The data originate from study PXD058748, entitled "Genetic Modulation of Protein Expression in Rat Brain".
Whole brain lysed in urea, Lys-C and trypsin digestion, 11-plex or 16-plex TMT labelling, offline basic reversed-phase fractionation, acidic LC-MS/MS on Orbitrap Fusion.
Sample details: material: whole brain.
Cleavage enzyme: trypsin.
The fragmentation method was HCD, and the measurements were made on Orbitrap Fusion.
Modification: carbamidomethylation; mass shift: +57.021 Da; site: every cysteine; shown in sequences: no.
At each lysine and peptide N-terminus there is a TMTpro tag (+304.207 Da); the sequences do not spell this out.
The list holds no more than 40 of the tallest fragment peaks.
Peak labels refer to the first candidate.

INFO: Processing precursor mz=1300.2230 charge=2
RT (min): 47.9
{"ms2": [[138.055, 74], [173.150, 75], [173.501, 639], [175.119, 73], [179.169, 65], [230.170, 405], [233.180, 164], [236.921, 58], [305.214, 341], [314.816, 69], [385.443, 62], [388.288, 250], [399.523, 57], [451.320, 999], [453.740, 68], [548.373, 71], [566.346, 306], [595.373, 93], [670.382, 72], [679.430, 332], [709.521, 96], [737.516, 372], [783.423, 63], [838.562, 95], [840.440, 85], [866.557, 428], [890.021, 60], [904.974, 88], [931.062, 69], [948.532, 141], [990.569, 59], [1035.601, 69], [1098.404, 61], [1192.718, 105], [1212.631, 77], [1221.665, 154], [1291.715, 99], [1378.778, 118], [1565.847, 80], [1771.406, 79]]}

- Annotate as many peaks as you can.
  451.320 → y(1) +K
566.346 → y(2) +D
679.430 → y(3) +L
1035.601 → y(6) +DQI
1221.665 → y(8) +GE
737.516 → b(1) +K
866.557 → b(2) +E
1192.718 → b(5) +PTQ
1378.778 → b(7) +AD
840.440 → b(10) 2+ +GED
709.521 → a(1)
838.562 → a(2)
1291.715 → p-NH3 2+
305.214 → whole tag

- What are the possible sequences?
  KEPTQADGEDQILDK 0.99

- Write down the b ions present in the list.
  b1, b2, b5, b7 and b10.

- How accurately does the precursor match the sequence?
  Expected m/z 1300.2234; deviation -0.3 ppm.